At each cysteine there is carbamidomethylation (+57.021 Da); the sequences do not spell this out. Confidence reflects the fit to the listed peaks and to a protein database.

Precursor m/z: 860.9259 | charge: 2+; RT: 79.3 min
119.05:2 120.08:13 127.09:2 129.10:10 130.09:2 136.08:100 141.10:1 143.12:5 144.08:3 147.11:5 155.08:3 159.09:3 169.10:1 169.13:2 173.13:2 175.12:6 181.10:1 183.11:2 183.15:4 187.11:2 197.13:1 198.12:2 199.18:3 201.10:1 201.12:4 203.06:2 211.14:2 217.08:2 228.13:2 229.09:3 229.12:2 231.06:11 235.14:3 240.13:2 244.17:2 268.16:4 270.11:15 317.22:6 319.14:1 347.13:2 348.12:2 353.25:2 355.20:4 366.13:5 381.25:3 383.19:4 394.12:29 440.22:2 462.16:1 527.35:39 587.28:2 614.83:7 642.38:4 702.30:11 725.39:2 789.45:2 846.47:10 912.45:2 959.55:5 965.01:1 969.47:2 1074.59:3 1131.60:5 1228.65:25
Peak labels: 147.11 [y1 +K], 317.22 [y3 +GL], 527.35 [y5 +PL], 642.38 [y6 +D], 789.45 [y7 +F], 846.47 [y8 +G], 959.55 [y9 +I], 1074.59 [y10 +D], 1131.60 [y11 +G], 1228.65 [y12 +P], 614.83 [y12++], 231.06 [b2 +DD], 394.12 [b3 +Y], 129.10 [y1-H2O], 130.09 [y1-NH3], 203.06 [a2], 366.13 [a3], 127.09 [internal-PG-CO], 155.08 [internal-PG], 169.13 [internal-VP-CO], 183.15 [internal-PL-CO], 197.13 [internal-VP], 201.12 [internal-DI-CO], 211.14 [internal-PL], 229.12 [internal-DI], 268.16 [internal-PLG], 270.11 [internal-PGD], 381.25 [internal-PLGL], 383.19 [internal-PGDI], 440.22 [internal-PGDIG], 587.28 [internal-PGDIGF], 120.08 [imm F], 136.08 [imm Y]
Best match: DDYVPGDIGFDPLGLK
Est. probability: 0.50
Runners-up: DDYVPGDLGFDPLGLK, 0.50

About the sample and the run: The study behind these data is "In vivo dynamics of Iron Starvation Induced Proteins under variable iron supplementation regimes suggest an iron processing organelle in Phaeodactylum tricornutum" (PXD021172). Organism of origin: Phaeodactylum tricornutum. Conditions of this sample: material: cells. Peptides were produced with trypsin as the protease. Data acquired on Q Exactive Plus.